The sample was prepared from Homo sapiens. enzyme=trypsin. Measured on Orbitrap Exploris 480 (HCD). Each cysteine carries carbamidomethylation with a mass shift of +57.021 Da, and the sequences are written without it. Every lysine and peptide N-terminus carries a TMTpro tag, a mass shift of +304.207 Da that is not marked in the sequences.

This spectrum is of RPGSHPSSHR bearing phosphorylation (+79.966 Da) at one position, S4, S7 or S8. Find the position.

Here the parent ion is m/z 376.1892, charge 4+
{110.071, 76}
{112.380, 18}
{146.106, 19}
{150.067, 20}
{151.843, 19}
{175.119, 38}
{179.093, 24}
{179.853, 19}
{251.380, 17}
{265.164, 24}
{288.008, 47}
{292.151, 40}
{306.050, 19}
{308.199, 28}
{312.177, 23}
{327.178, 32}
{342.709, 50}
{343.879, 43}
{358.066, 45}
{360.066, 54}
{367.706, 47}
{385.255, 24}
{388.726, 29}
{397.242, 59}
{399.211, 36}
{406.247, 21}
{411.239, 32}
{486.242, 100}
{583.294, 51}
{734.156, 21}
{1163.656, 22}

Checked against y5^2+ at 292.151, y4 at 486.242 and y5 at 583.294: S4 fits, no fit for S7. Ion(s) y5^2+ at 292.151, y4 at 486.242 and y5 at 583.294: match for S4, no match for S8. So it is S4: RPGS(+79.97)HPSSHR.

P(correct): 99%
Peak annotations: 175.119 -> y1, 312.177 -> y2, 399.211 -> y3, 486.242 -> y4, 583.294 -> y5, 292.151 -> y5^2+, 308.199 -> b3^2+, 342.709 -> b4-98^2+, 411.239 -> b5-98^2+, 110.071 -> Imm-H